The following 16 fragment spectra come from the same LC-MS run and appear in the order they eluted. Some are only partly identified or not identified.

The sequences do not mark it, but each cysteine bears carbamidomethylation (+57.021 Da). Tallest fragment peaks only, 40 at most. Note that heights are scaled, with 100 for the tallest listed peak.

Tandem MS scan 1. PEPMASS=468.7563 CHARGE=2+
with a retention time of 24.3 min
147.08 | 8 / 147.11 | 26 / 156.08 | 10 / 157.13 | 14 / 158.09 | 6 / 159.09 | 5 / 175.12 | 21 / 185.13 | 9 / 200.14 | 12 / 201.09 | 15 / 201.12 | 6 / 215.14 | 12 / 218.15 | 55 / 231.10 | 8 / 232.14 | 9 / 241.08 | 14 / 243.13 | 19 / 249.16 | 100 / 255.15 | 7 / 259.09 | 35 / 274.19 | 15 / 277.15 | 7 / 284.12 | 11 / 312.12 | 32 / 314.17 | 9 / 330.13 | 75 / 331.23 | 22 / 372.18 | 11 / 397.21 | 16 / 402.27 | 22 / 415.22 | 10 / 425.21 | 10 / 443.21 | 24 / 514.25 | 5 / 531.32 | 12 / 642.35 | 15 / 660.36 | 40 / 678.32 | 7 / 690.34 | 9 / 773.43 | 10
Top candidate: YIEEAIAK - 0.99
PTMs: none; Explained intensity: 80%; Backbone bonds with an ion: 7 of 7; Organism: Madurella mycetomatis
Matched peaks:
  147.11 y1 +K
  218.15 y2 +A
  331.23 y3 +I
  402.27 y4 +A
  531.32 y5 +E
  660.36 y6 +E
  773.43 y7 +I
  277.15 b2 +YI
  200.14 y2-H2O
  201.12 y2-NH3
  642.35 y6-H2O
  249.16 a2
  157.13 internal AI-CO
  185.13 internal AI
  201.09 internal EA
  215.14 internal IE-CO
  231.10 internal EE-CO
  241.08 internal EE-H2O
  243.13 internal IE
  259.09 internal EE
  312.12 internal EEA-H2O
  314.17 internal EAI
  330.13 internal EEA
  372.18 internal IEE
  443.21 internal IEEA

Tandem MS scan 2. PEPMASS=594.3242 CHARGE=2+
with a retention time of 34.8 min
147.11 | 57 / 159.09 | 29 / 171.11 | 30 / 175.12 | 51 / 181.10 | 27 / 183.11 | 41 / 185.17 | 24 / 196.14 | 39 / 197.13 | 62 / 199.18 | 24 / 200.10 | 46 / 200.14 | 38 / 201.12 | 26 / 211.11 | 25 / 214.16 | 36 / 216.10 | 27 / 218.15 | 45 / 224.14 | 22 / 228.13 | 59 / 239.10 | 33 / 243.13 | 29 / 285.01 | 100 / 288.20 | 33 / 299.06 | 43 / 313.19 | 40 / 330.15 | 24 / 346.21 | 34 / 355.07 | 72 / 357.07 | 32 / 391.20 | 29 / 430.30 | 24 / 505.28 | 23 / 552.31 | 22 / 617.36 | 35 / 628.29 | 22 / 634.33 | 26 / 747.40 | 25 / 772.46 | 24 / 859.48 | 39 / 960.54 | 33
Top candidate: QLAQIEMQVK - 0.75
Matched peaks:
  147.11 y1 +K
  505.28 y4 +MQV
  634.33 y5 +E
  747.40 y6 +I
  313.19 b3 +QLA
  224.14 b2-H2O
  214.16 a2

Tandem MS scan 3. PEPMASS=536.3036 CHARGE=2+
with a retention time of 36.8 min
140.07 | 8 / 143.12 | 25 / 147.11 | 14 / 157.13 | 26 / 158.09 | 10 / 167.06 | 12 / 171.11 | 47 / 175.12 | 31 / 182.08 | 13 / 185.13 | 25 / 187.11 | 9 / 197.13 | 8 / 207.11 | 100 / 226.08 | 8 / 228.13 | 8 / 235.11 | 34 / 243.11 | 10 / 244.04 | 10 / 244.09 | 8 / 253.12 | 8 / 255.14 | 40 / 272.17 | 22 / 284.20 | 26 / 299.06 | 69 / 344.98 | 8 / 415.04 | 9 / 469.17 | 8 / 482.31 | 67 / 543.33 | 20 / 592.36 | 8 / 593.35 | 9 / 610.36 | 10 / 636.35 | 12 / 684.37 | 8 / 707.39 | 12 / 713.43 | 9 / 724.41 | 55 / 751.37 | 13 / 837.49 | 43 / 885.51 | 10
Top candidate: SFINQPLPR - 0.90
PTMs: none; Explained intensity: 52%; Backbone bonds with an ion: 6 of 8; Organism: Madurella mycetomatis
Matched peaks:
  175.12 y1 +R
  272.17 y2 +P
  482.31 y4 +PL
  610.36 y5 +Q
  724.41 y6 +N
  837.49 y7 +I
  235.11 b2 +SF
  158.09 y1-NH3
  255.14 y2-NH3
  593.35 y5-NH3
  707.39 y6-NH3
  207.11 a2
  228.13 internal IN
  243.11 internal NQ

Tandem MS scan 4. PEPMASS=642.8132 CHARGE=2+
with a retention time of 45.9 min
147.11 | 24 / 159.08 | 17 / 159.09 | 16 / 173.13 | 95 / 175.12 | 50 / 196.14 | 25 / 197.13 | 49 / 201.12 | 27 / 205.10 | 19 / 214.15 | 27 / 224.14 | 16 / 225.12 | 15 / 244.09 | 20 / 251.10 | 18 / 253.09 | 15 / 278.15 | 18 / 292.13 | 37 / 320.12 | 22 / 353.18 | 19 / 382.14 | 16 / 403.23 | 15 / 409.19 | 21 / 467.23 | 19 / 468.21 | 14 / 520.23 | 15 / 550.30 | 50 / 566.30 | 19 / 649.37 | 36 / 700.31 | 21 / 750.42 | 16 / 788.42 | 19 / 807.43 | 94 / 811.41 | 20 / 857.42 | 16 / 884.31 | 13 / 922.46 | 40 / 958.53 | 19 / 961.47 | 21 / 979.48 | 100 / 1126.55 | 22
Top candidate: unknown

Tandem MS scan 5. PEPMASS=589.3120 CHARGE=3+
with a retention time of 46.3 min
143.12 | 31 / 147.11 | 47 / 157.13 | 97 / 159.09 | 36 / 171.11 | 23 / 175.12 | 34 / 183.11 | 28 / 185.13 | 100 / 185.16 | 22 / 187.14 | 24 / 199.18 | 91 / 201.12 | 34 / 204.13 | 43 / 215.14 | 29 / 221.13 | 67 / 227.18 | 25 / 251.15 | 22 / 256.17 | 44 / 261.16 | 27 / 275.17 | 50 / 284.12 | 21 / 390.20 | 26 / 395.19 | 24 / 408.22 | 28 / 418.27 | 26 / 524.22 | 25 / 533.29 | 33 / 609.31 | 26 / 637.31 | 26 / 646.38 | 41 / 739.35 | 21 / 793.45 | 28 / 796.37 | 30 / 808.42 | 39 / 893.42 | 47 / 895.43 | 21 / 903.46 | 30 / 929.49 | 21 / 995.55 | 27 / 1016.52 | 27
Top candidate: IIEWAHITNANIDAGK - 0.90
PTMs: none; Explained intensity: 24%; Backbone bonds with an ion: 6 of 15; Organism: Madurella mycetomatis
Matched peaks:
  147.11 y1 +K
  204.13 y2 +G
  275.17 y3 +A
  390.20 y4 +D
  903.46 y9
  227.18 b2 +II
  199.18 a2
  159.09 immonium W

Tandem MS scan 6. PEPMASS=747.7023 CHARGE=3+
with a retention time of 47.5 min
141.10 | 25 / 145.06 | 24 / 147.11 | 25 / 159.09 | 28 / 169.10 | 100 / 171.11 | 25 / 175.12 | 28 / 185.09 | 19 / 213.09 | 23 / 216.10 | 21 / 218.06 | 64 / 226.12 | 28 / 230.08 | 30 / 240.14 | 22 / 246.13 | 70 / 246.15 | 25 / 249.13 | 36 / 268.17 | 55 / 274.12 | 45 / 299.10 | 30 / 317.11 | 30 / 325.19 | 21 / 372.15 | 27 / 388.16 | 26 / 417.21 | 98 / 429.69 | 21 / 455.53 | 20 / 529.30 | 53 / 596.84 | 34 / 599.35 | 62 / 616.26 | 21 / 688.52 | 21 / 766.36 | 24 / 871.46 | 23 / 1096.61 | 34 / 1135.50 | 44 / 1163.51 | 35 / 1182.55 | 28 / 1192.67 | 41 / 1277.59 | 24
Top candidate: DGGSMICINTPPDVGKPAGLNK - 0.60
Matched peaks:
  147.11 y1 +K
  599.35 y6
  1192.67 y12
  596.84 y12 2+
  230.08 b3 +DGG
  317.11 b4 +S
  299.10 b4-H2O
  145.06 a2

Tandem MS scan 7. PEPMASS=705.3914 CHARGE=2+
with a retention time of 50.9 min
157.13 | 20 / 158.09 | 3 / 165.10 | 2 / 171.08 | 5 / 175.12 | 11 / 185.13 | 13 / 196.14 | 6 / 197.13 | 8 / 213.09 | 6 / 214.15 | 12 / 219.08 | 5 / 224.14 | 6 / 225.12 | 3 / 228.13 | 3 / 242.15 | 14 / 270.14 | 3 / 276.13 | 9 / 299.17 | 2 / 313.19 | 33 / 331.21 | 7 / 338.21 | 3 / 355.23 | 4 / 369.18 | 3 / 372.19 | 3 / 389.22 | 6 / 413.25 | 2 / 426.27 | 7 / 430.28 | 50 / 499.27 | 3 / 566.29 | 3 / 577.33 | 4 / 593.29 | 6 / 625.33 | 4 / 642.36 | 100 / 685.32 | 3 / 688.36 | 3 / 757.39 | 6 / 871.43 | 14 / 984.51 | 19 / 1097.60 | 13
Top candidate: ALGALTPYETFVK - 0.45
Matched peaks:
  984.51 y8
  185.13 b2 +AL
  242.15 b3 +G
  313.19 b4 +A
  426.27 b5 +L
  224.14 b3-H2O
  157.13 a2
  214.15 a3
  355.23 internal LGAL

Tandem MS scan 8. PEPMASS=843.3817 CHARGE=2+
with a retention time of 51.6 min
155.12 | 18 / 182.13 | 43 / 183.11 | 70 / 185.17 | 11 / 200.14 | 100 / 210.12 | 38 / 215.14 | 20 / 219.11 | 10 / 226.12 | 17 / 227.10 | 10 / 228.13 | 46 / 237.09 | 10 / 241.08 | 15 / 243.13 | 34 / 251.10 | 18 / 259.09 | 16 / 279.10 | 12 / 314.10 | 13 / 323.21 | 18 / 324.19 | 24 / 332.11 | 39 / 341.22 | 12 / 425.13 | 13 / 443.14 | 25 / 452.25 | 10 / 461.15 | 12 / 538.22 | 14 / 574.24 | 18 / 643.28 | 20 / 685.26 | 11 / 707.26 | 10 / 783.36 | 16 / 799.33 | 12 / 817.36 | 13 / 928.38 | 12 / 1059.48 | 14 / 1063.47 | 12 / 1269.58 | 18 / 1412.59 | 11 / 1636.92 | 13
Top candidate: QVLEESDELKDYMS - 0.85
PTMs: none; Explained intensity: 43%; Backbone bonds with an ion: 4 of 13; Organism: Madurella mycetomatis
Matched peaks:
  237.09 y2 +MS
  643.28 y5 +KDY
  228.13 b2 +QV
  341.22 b3 +L
  210.12 b2-H2O
  323.21 b3-H2O
  324.19 b3-NH3
  452.25 b4-H2O
  783.36 b7-H2O
  1269.58 b11-NH3
  200.14 a2
  314.10 internal ESD-H2O
  332.11 internal ESD

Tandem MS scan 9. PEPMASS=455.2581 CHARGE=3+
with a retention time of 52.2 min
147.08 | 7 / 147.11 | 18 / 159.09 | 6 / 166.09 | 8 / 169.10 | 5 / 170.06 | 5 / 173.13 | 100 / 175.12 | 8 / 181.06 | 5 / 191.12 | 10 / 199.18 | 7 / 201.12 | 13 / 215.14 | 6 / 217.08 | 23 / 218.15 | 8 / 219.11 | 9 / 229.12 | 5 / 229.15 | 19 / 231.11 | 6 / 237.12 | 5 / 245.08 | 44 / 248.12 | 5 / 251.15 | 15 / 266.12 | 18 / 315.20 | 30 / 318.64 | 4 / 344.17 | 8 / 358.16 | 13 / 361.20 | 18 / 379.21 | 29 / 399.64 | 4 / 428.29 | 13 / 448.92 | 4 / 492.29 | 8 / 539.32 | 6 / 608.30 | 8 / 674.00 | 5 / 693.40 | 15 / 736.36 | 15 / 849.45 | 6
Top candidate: SLDELLHQLPAK - 0.90
PTMs: none; Explained intensity: 47%; Backbone bonds with an ion: 6 of 11; Organism: Madurella mycetomatis
Matched peaks:
  147.11 y1 +K
  218.15 y2 +A
  315.20 y3 +P
  428.29 y4 +L
  693.40 y6 +HQ
  201.12 b2 +SL
  539.32 y5-NH3
  173.13 a2
  358.16 internal LDE
  379.21 internal LHQ
  492.29 internal LLHQ

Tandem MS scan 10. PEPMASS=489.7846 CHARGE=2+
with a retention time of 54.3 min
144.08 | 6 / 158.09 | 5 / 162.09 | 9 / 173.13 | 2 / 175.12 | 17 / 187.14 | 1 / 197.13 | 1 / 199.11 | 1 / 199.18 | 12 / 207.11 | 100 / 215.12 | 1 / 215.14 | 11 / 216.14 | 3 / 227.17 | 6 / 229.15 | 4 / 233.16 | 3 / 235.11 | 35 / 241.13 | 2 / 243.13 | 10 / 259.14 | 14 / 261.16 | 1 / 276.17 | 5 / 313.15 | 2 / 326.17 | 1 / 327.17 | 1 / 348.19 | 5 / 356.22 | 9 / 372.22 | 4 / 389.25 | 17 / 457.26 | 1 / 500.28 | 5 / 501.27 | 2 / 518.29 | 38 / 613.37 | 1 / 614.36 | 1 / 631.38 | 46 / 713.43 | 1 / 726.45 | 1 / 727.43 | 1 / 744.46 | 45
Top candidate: none found

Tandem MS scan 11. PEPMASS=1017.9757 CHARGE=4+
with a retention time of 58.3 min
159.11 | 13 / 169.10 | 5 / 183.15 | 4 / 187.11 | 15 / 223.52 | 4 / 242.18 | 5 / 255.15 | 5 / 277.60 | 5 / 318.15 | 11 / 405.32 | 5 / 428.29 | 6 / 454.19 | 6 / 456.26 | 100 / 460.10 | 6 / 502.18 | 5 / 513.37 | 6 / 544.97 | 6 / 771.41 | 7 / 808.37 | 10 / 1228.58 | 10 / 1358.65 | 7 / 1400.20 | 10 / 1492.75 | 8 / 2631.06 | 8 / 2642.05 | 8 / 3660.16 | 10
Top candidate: no confident match

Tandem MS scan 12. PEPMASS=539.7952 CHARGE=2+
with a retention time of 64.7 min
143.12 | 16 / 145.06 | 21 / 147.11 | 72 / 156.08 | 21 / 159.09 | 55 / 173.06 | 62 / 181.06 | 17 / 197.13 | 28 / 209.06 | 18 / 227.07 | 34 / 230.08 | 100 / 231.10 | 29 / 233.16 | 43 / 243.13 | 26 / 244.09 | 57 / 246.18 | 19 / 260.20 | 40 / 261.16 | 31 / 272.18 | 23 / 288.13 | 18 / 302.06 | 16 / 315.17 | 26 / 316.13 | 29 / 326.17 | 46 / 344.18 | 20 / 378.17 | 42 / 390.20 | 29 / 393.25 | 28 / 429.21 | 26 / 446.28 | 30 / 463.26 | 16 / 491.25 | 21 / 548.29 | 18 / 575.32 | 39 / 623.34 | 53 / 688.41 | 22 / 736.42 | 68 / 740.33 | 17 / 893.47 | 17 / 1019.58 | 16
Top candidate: DGGILTEFVK - 0.90
PTMs: none; Explained intensity: 42%; Backbone bonds with an ion: 7 of 9; Organism: Madurella mycetomatis
Matched peaks:
  147.11 y1 +K
  246.18 y2 +V
  393.25 y3 +F
  623.34 y5 +TE
  736.42 y6 +L
  173.06 b2 +DG
  230.08 b3 +G
  145.06 a2
  326.17 internal LTE-H2O
  344.18 internal LTE
  378.17 internal TEF
  491.25 internal LTEF

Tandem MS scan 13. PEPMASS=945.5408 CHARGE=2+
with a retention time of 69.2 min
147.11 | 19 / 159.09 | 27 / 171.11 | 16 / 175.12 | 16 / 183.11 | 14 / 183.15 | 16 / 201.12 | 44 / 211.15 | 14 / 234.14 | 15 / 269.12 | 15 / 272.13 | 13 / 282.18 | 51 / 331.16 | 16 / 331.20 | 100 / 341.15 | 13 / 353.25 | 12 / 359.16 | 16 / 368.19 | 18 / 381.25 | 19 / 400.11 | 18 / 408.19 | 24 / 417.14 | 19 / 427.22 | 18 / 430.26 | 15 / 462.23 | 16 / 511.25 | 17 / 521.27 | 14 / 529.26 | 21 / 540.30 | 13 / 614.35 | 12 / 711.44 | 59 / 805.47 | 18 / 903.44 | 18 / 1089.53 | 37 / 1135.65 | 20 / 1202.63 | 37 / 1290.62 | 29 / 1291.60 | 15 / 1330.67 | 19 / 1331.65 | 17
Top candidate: GLSDGVLLGPNGVPLAVPSK - 0.90
PTMs: none; Explained intensity: 45%; Backbone bonds with an ion: 8 of 19; Organism: Madurella mycetomatis
Matched peaks:
  147.11 y1 +K
  234.14 y2 +S
  331.20 y3 +P
  430.26 y4 +V
  711.44 y7 +PLA
  1135.65 y12
  171.11 b2 +GL
  529.26 b6
  511.25 b6-H2O
  269.12 internal GPN
  272.13 internal DGV
  282.18 internal PLA
  359.16 internal SDGV
  368.19 internal PNGV
  381.25 internal LLGP

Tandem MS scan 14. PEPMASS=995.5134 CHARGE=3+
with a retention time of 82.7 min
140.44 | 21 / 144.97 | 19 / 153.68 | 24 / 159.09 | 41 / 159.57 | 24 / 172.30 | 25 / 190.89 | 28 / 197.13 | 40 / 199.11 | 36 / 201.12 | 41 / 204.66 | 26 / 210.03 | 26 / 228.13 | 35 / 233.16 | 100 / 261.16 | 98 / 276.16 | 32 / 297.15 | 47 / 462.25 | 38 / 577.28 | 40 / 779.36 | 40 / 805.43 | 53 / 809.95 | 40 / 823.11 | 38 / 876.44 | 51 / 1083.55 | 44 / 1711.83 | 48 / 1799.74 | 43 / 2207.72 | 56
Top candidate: FLVQSVTITGDKEFTNVTQIWDSVEK - 0.60
Matched peaks:
  276.16 y2 +EK
  462.25 y4 +SV
  577.28 y5 +D
  876.44 y7 +IW
  261.16 b2 +FL
  233.16 a2
  159.09 immonium W

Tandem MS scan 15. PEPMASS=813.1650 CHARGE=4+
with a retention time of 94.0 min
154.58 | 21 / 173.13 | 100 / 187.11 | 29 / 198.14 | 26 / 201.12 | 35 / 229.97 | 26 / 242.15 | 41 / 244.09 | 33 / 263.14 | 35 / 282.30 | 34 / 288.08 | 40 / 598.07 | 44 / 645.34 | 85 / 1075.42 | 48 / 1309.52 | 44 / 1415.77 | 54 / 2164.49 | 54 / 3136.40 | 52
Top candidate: TVLQDVQDGDLIWVHDYHLMLLPEMLR - 0.50
Matched peaks:
  645.34 y5
  1415.77 y11
  201.12 b2 +TV
  173.13 a2
  288.08 internal DGD

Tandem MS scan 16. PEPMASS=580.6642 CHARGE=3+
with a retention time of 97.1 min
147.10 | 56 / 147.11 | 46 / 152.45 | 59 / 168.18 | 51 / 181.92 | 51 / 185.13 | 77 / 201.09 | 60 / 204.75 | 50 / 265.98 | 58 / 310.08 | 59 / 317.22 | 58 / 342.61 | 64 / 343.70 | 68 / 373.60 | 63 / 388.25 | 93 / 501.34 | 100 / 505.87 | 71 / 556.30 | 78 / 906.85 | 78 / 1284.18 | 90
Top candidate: LAEELVAAEAELLAGLK - 0.90
PTMs: none; Explained intensity: 34%; Backbone bonds with an ion: 6 of 16; Organism: Madurella mycetomatis
Matched peaks:
  147.11 y1 +K
  317.22 y3 +GL
  388.25 y4 +A
  501.34 y5 +L
  185.13 b2 +LA
  556.30 b5 +EEL

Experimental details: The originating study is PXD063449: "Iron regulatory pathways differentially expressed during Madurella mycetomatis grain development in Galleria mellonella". Species: Madurella mycetomatis. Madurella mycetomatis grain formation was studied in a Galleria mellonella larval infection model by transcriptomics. Digestion protease: trypsin. Fragmentation: HCD; instrument: Q Exactive.